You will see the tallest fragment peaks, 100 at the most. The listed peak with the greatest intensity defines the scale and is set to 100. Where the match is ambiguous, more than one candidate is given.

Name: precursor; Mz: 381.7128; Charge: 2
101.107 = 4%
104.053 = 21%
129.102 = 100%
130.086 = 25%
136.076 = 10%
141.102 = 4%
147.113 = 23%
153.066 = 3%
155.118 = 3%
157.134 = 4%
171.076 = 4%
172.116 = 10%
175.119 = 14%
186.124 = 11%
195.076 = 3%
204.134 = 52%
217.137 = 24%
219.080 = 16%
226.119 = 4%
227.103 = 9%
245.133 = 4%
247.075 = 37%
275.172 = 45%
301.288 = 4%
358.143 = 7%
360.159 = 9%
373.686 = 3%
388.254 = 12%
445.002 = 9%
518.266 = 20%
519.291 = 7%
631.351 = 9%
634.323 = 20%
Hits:
- KDMLAGK (prob. 99%)
Mods: none
Chemical formula: C32H59N9O10S
Error: +0.6 ppm
Matched intensity: 81%
Bond coverage: 6 of 6
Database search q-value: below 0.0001
Protein: 2,3-bisphosphoglycerate-dependent phosphoglycerate mutase (gpmA, A0A0B7GTS8)
Location: 168-174
Peak labels: 147.113 [y(1)]; 204.134 [y(2)]; 275.172 [y(3)]; 388.254 [y(4)]; 519.291 [y(5)]; 634.323 [y(6)]; 129.102 [y(1)-H2O]; 130.086 [y(1)-NH3]; 186.124 [y(2)-H2O]; 226.119 [b(2)-H2O]; 227.103 [b(2)-NH3]; 358.143 [b(3)-NH3]; 101.107 [a(1)]; 217.137 [int(ML-CO)]; 219.080 [int(DM-CO)]; 245.133 [int(ML)]; 247.075 [int(DM)]; 360.159 [int(DML)]; 104.053 [immonium M]

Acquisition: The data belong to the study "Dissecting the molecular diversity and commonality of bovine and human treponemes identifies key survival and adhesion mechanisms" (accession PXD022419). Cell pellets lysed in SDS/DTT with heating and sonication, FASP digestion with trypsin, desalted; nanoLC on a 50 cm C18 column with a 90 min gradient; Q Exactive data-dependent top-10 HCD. Experimental condition: material: cell pellet. Proteins were proteolysed with trypsin. The mass spectrometer used for acquisition was Q Exactive.